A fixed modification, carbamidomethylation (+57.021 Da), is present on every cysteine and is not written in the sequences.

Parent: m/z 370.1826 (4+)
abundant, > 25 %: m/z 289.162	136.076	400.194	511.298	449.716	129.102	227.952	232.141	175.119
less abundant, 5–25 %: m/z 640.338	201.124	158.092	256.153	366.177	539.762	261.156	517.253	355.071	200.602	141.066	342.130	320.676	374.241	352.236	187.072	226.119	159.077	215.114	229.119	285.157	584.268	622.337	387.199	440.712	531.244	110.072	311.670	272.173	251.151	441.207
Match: ADKNKPEDYQGGR
Confidence: 99%
PTMs: none; Molecular formula: C61H96N20O23; Mass error: +3.8 ppm; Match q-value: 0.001
Explained peaks: y3 (289.162), immonium Y (136.076), y4-NH3 (400.194), b8++ (449.716), y2 (232.141), y1 (175.119), y1-NH3 (158.092), y4-NH3++ (200.602), int. PED (342.130), b2 (187.072), a2 (159.077), y2-NH3 (215.114), b8-H2O++ (440.712), b9++ (531.244), b8-NH3++ (441.207)

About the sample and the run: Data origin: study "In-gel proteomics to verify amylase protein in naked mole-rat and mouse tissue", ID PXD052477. Organisms in this study: Mus musculus and Heterocephalus glaber. Experimental condition: extract: in-gel tryptic digest. Enzyme: trypsin. Spectra from Orbitrap Exploris 480, fragmentation method HCD.